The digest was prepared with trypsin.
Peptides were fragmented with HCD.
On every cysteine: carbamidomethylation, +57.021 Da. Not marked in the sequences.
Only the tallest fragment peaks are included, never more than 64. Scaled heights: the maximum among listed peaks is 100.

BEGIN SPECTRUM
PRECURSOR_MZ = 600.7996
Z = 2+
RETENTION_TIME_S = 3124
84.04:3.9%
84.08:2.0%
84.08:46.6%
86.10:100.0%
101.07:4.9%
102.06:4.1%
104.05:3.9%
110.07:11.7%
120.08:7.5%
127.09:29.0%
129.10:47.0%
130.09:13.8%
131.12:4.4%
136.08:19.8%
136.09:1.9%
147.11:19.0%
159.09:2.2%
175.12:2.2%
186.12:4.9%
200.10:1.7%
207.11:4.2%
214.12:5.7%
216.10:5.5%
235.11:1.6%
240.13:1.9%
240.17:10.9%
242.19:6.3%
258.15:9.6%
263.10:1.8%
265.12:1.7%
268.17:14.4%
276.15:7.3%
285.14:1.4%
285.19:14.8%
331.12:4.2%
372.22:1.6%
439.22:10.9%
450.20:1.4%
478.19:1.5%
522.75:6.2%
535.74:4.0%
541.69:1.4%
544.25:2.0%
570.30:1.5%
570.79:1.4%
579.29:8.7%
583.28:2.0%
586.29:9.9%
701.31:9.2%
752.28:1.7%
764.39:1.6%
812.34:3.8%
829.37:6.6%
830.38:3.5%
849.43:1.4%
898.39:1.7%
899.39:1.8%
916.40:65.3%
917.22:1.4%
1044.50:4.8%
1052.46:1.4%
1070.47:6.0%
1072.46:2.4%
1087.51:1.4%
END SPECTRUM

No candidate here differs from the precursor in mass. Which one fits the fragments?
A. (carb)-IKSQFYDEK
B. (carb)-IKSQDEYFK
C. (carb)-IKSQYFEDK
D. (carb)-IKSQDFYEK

D
b and y ions with a match: 9 for A, 9 for B, 8 for C and 11 for D.

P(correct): 0.99
Interpreted peaks: 84.04 immonium E-H2O, 84.08 immonium K-NH3, 86.10 immonium L/I, 101.07 immonium Q, 102.06 immonium E, 120.08 immonium F, 129.10 a1, 130.09 y1-NH3, 136.08 immonium Y, 147.11 y1, 216.10 int(SQ), 235.11 int(DF-CO), 258.15 y2-H2O, 263.10 int(DF), 268.17 b2-NH3, 276.15 y2, 285.14 y4-NH3^2, 285.19 b2, 331.12 int(SQD), 372.22 b3, 439.22 y3, 478.19 int(SQDF), 522.75 y8^2, 586.29 y4, 701.31 y5, 812.34 y6-NH3, 829.37 y6, 898.39 y7-H2O, 899.39 y7-NH3, 916.40 y7, 1044.50 y8